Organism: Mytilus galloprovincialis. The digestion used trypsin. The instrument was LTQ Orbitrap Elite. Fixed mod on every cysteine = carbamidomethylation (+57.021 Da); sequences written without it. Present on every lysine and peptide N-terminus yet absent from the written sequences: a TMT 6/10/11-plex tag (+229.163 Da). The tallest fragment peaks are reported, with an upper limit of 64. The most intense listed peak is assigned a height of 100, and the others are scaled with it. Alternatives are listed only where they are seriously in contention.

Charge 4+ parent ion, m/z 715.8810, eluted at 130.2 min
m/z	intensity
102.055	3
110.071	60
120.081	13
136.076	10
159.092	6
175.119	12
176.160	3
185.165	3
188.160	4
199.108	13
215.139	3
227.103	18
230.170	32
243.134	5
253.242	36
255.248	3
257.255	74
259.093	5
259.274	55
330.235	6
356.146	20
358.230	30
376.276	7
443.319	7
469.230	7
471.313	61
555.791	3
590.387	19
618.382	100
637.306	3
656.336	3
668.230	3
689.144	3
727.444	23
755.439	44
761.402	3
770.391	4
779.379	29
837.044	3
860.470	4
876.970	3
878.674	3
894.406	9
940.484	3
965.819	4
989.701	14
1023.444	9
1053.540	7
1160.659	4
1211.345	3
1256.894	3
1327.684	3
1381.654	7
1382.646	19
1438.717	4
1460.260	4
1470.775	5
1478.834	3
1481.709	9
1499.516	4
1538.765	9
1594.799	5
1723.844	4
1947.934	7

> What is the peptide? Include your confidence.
{"QLFHPEQ(+0.98)LVTGKEDAANNYAR": "95%"}

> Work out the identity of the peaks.
175.119: y1 | 637.306: y5 | 779.379: y7 | 894.406: y8 | 1023.444: y9 | 1538.765: y12 | 940.484: y15 2+ | 1053.540: y17 2+ | 358.230: b1 | 471.313: b2 | 618.382: b3 | 755.439: b4 | 555.791: b7 2+ | 330.235: a1 | 443.319: a2 | 590.387: a3 | 727.444: a4 | 199.108: internal PE-CO | 215.139: internal Q(+0.98)L-CO | 227.103: internal PE | 243.134: internal Q(+0.98)L | 259.093: internal EQ(+0.98) | 356.146: internal PEQ(+0.98) | 469.230: internal PEQ(+0.98)L | 102.055: imm E | 110.071: imm H | 120.081: imm F | 136.076: imm Y | 230.170: intact tag

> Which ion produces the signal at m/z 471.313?
m/z 471.313 represents b2, namely the first 2 residues (QL), charge 1+.

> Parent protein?
Tubulin alpha chain (MGAL_10B077744, A0A8B6EK82), residues 126 to 146 (shared; other genes: 9).

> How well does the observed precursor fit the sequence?
The deviation from the calculated m/z of 715.8803 is +1.0 ppm.